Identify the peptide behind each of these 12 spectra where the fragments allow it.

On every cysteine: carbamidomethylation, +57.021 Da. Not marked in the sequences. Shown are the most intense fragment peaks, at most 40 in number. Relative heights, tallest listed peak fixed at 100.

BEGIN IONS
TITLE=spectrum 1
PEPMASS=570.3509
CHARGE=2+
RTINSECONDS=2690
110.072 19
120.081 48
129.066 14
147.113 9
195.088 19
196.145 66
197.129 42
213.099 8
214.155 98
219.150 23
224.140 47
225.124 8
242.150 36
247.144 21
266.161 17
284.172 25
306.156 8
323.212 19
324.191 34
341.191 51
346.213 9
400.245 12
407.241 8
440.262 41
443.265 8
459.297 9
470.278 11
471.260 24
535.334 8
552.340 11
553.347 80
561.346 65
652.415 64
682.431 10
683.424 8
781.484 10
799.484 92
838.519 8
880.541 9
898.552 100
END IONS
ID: QIVFVLVGHK (near certain, 99%)
Mods: none
Chemical formula: C55H90N14O12
Calculated mass: 1138.6863 Da
Share of listed intensity explained: 82%
Protein match: Ras-related protein Rab-39B (RAB39B, Q96DA2)
Protein positions: 115-124
Neutral mass: 1138.687 Da
Annotation:
* 147.113 = y1+
* 284.172 = y2+
* 341.191 = y3+
* 440.262 = y4+
* 553.347 = y5+
* 652.415 = y6+
* 799.484 = y7+
* 400.245 = y7++
* 898.552 = y8+
* 242.150 = b2+
* 266.161 = y2-H2O+
* 224.140 = b2-H2O+
* 225.124 = b2-NH3+
* 324.191 = b3-NH3+
* 470.278 = b4-H2O+
* 471.260 = b4-NH3+
* 682.431 = b6-H2O+
* 838.519 = b8-H2O+
* 214.155 = a2+
* 561.346 = p-H2O++
* 195.088 = GH internal
* 219.150 = VF-CO internal
* 247.144 = VF internal
* 346.213 = VFV internal
* 407.241 = LVGH internal
* 459.297 = IVFV internal
* 110.072 = Imm-H
* 120.081 = Imm-F

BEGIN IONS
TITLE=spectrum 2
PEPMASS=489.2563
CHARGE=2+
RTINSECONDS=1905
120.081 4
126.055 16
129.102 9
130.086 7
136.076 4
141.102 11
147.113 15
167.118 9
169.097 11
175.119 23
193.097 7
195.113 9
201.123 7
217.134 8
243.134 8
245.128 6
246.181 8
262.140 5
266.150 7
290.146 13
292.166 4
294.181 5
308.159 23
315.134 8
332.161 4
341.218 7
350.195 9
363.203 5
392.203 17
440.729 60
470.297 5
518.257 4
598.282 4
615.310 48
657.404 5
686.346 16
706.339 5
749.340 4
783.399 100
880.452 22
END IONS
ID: PPPAPVQ[Deamidated]DR (near certain, 99%)
Mods: deamidation on Q7
Chemical formula: C43H68N12O14
Calculated mass: 976.4978 Da
Share of listed intensity explained: 71%
Protein match: Microtubule-associated protein 1B (MAP1B, P46821)
Protein positions: 2200-2208
Neutral mass: 976.498 Da
Annotation:
* 175.119 = y1+
* 290.146 = y2+
* 518.257 = y4+
* 615.310 = y5+
* 308.159 = y5++
* 686.346 = y6+
* 783.399 = y7+
* 392.203 = y7++
* 880.452 = y8+
* 440.729 = y8++
* 195.113 = b2+
* 292.166 = b3+
* 363.203 = b4+
* 598.282 = y5-NH3+
* 167.118 = a2+
* 141.102 = PA-CO internal
* 169.097 = PA internal
* 266.150 = PPA internal

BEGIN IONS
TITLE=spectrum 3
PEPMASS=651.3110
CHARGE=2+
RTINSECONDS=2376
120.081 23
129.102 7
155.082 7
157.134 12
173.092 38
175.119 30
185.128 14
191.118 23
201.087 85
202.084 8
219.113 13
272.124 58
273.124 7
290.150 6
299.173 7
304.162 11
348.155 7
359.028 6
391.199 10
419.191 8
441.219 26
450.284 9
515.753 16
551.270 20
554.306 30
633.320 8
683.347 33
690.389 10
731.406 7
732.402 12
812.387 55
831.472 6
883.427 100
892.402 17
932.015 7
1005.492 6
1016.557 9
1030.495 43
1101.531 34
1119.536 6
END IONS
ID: AEAFAEELHER (near certain, 99%)
Mods: none
Chemical formula: C56H84N16O20
Calculated mass: 1300.6048 Da
Share of listed intensity explained: 80%
Protein match: Methionine synthase (MTR, Q99707)
Protein positions: 1134-1144
Neutral mass: 1300.607 Da
Annotation:
* 175.119 = y1+
* 304.162 = y2+
* 441.219 = y3+
* 554.306 = y4+
* 683.347 = y5+
* 812.387 = y6+
* 883.427 = y7+
* 1030.495 = y8+
* 515.753 = y8++
* 1101.531 = y9+
* 551.270 = y9++
* 201.087 = b2+
* 272.124 = b3+
* 419.191 = b4+
* 173.092 = a2+
* 391.199 = a4+
* 191.118 = AF-CO internal
* 219.113 = AF internal
* 290.150 = AFA internal
* 348.155 = EAF internal
* 120.081 = Imm-F

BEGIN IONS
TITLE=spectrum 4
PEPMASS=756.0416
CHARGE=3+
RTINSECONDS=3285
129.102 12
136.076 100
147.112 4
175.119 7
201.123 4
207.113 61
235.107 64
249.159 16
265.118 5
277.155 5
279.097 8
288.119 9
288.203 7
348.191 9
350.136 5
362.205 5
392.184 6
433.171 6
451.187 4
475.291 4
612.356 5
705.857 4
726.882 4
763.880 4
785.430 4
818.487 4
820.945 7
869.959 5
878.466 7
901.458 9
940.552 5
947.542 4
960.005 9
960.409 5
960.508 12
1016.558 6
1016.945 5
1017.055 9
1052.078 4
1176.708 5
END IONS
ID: YALYDATYETKESKKEDLV (toss-up, 60%)
Neutral mass: 2265.103 Da
Annotation:
* 235.107 = b2+
* 348.191 = b3+
* 207.113 = a2+
* 249.159 = LY-CO internal
* 265.118 = TY internal
* 277.155 = LY internal
* 279.097 = YD internal
* 288.119 = DAT internal
* 350.136 = YDA internal
* 392.184 = LYD internal
* 136.076 = Imm-Y

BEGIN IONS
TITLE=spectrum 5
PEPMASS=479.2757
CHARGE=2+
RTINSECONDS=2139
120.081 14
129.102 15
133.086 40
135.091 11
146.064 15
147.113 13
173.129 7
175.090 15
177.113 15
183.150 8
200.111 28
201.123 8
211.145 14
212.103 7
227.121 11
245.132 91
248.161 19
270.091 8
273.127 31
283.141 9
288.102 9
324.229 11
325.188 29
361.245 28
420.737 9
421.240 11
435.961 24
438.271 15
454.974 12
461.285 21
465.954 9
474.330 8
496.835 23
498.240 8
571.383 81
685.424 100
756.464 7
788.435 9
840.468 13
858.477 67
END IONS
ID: NSANPILTK (very likely, 90%)
Mods: none
Chemical formula: C41H72N12O14
Calculated mass: 956.5291 Da
Share of listed intensity explained: 38%
Neutral mass: 956.537 Da
Annotation:
* 147.113 = y1+
* 248.161 = y2+
* 361.245 = y3+
* 474.330 = y4+
* 571.383 = y5+
* 685.424 = y6+
* 756.464 = y7+
* 129.102 = y1-H2O+
* 283.141 = ANP internal
* 324.229 = PIL internal
* 325.188 = NPI internal
* 438.271 = NPIL internal

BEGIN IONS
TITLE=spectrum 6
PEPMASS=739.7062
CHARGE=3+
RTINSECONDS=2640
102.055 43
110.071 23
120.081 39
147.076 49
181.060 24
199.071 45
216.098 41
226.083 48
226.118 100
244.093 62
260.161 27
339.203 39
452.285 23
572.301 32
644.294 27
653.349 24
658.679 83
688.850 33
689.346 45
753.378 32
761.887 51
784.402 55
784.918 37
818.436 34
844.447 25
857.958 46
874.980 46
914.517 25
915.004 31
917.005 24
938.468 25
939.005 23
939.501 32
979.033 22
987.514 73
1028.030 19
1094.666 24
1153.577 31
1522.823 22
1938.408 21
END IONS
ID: ENPQLLQQISQHQEHFIQ (very likely, 90%)
Mods: none
Chemical formula: C97H149N29O31
Calculated mass: 2216.0974 Da
Share of listed intensity explained: 37%
Protein match: UV excision repair protein RAD23 homolog B (RAD23B, P54727)
Protein positions: 309-326
Neutral mass: 2216.097 Da
Annotation:
* 147.076 = y1+
* 260.161 = y2+
* 987.514 = y16++
* 658.679 = y16+++
* 244.093 = b2+
* 226.083 = b2-H2O+
* 102.055 = a1+
* 216.098 = a2+
* 339.203 = PQL internal
* 452.285 = PQLL internal
* 110.071 = Imm-H
* 120.081 = Imm-F

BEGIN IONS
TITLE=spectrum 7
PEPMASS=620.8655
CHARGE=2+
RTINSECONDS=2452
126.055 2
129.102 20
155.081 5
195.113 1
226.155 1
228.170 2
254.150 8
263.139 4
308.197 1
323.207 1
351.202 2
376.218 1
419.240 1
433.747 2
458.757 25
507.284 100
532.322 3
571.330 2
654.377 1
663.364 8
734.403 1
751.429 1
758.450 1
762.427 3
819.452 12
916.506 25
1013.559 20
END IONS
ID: VKPPGVMIRPF (near certain, 99%)
Mods: none
Chemical formula: C59H97N15O12S
Calculated mass: 1239.7162 Da
Share of listed intensity explained: 89%
Protein match: Protein ATP1B4 (ATP1B4, Q9UN42)
Protein positions: 149-159
Neutral mass: 1239.716 Da
Annotation:
* 263.139 = y2+
* 419.240 = y3+
* 532.322 = y4+
* 663.364 = y5+
* 762.427 = y6+
* 819.452 = y7+
* 916.506 = y8+
* 458.757 = y8++
* 1013.559 = y9+
* 507.284 = y9++
* 571.330 = y10++
* 228.170 = b2+
* 308.197 = b3-NH3+
* 155.081 = PG internal
* 195.113 = PP internal
* 226.155 = KP internal
* 254.150 = PGV internal
* 323.207 = KPP internal
* 351.202 = PPGV internal
* 654.377 = PGVMIR internal

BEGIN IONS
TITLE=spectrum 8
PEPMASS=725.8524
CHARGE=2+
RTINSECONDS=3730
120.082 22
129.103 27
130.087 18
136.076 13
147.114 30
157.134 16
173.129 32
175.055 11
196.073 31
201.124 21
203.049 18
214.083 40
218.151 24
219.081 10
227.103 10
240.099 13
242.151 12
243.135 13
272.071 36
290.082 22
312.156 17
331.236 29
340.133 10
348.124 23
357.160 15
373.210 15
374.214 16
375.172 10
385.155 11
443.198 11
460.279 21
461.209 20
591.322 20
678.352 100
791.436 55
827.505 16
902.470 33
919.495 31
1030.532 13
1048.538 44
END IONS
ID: [Acetyl]-CSLEQISMELAK (near certain, 99%)
Mods: acetylation on the N-terminus
Chemical formula: C60H103N15O22S2
Calculated mass: 1449.6844 Da
Share of listed intensity explained: 70%
Protein match: Solute carrier family 2, facilitated glucose transporter member 12 (SLC2A12, Q8TD20)
Protein positions: 555-566
Neutral mass: 1449.690 Da
Annotation:
* 147.114 = y1+
* 218.151 = y2+
* 331.236 = y3+
* 460.279 = y4+
* 591.322 = y5+
* 678.352 = y6+
* 791.436 = y7+
* 919.495 = y8+
* 1048.538 = y9+
* 203.049 = b1+
* 290.082 = b2+
* 129.103 = y1-H2O+
* 130.087 = y1-NH3+
* 201.124 = y2-NH3+
* 902.470 = y8-NH3+
* 1030.532 = y9-H2O+
* 272.071 = b2-H2O+
* 385.155 = b3-H2O+
* 175.055 = a1+
* 375.172 = a3+
* 219.081 = SM internal
* 242.151 = QI internal
* 243.135 = LE internal
* 348.124 = SME internal
* 461.209 = ISME internal

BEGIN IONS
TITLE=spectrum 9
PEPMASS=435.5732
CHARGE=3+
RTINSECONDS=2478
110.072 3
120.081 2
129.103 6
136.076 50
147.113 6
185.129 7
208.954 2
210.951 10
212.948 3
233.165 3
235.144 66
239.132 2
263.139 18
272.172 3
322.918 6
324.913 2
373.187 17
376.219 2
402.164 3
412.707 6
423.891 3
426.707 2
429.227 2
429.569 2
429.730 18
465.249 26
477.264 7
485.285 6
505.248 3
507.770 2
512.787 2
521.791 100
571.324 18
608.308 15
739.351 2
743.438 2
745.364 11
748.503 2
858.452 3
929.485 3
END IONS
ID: YVIALHMTTAGK (near certain, 99%)
Mods: none
Chemical formula: C59H97N15O16S
Calculated mass: 1303.6958 Da
Share of listed intensity explained: 85%
Protein match: Recoverin (RCVRN, P35243)
Protein positions: 86-97
Neutral mass: 1303.698 Da
Annotation:
* 147.113 = y1+
* 477.264 = y5+
* 608.308 = y6+
* 745.364 = y7+
* 373.187 = y7++
* 858.452 = y8+
* 429.730 = y8++
* 521.791 = y10++
* 571.324 = y11++
* 263.139 = b2+
* 376.219 = b3+
* 929.485 = b8+
* 465.249 = b8++
* 129.103 = y1-H2O+
* 512.787 = y10-H2O++
* 235.144 = a2+
* 429.569 = p-H2O+++
* 185.129 = IA internal
* 110.072 = Imm-H
* 136.076 = Imm-Y

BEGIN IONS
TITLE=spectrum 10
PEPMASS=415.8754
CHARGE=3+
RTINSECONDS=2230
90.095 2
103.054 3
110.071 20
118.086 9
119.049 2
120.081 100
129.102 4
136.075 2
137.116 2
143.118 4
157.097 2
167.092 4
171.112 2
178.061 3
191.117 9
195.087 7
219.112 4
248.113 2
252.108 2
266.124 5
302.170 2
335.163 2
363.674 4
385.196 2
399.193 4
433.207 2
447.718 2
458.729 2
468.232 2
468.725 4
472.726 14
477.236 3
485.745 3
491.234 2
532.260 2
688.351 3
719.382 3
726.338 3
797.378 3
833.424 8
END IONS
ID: FAGHNFRNPSV (near certain, 99%)
Mods: none
Chemical formula: C56H80N18O15
Calculated mass: 1244.6051 Da
Share of listed intensity explained: 76%
Protein match: Gamma-enolase (ENO2, P09104)
Protein positions: 423-433
Neutral mass: 1244.604 Da
Annotation:
* 118.086 = y1+
* 302.170 = y3+
* 719.382 = y6+
* 833.424 = y7+
* 485.745 = y8++
* 219.112 = b2+
* 472.726 = b8++
* 477.236 = y8-NH3++
* 191.117 = a2+
* 167.092 = GH-CO internal
* 195.087 = GH internal
* 252.108 = HN internal
* 266.124 = AGH internal
* 532.260 = NFRN internal
* 110.071 = Imm-H
* 120.081 = Imm-F

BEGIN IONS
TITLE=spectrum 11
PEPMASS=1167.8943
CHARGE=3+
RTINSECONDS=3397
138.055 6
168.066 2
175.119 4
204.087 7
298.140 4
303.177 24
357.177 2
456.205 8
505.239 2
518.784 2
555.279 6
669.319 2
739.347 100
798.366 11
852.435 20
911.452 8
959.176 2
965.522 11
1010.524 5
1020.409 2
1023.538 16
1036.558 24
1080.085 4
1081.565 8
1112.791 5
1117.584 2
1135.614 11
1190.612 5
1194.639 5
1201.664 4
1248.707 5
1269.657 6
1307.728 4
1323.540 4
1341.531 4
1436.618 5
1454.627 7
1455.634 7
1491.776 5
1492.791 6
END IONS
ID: SITCLTCQGTGYIPTEQVNELVALIPHSDQR as its M+1 isotope (toss-up, 50%); or SITCLTCQ[Deamidated]GTGYIPTEQVNELVALIPHSDQR (long shot, 25%); or SITCLTCQGTGYIPTEQVN[Deamidated]ELVALIPHSDQR (long shot, 10%)
Protein match: Transmembrane protein 106C (TMEM106C, Q9BVX2)
Protein positions: 48-78
Neutral mass: 3500.661 Da (M+1 peak)
Annotation for the leading candidate:
* 175.119 = y1+
* 303.177 = y2+
* 505.239 = y4+
* 739.347 = y6+
* 852.435 = y7+
* 965.522 = y8+
* 1036.558 = y9+
* 518.784 = y9++
* 1135.614 = y10+
* 1248.707 = y11+
* 1491.776 = y13+
* 1023.538 = y18++
* 1080.085 = y19++
* 1455.634 = b13+
* 357.177 = EQV internal
* 555.279 = PTEQV internal
* 669.319 = PTEQVN internal
* 1492.791 = y13+ 13C

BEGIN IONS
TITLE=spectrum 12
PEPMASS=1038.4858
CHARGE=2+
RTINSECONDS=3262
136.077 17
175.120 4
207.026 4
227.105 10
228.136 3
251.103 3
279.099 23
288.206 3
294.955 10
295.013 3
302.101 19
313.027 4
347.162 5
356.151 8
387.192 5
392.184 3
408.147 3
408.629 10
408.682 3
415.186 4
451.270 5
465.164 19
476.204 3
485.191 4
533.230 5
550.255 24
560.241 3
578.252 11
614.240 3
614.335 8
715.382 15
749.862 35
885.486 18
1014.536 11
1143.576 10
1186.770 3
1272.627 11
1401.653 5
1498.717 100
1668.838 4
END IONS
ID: YDEGLPEEEEGITYYIR (near certain, 99%)
Mods: none
Chemical formula: C93H134N20O34
Calculated mass: 2074.9371 Da
Share of listed intensity explained: 86%
Protein match: Amyloid-beta A4 precursor protein-binding family A member 2 (APBA2, Q99767)
Protein positions: 86-102
Neutral mass: 2074.957 Da
Annotation:
* 175.120 = y1+
* 288.206 = y2+
* 451.270 = y3+
* 614.335 = y4+
* 715.382 = y5+
* 885.486 = y7+
* 1014.536 = y8+
* 1143.576 = y9+
* 1272.627 = y10+
* 1401.653 = y11+
* 1498.717 = y12+
* 749.862 = y12++
* 1668.838 = y14+
* 279.099 = b2+
* 408.147 = b3+
* 465.164 = b4+
* 578.252 = b5+
* 560.241 = b5-H2O+
* 251.103 = a2+
* 550.255 = a5+
* 227.105 = PE internal
* 302.101 = DEG internal
* 356.151 = PEE internal
* 415.186 = DEGL internal
* 485.191 = PEEE internal
* 614.240 = PEEEE internal
* 136.077 = Imm-Y

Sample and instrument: Species: Homo sapiens. For these spectra the fragmentation method was HCD.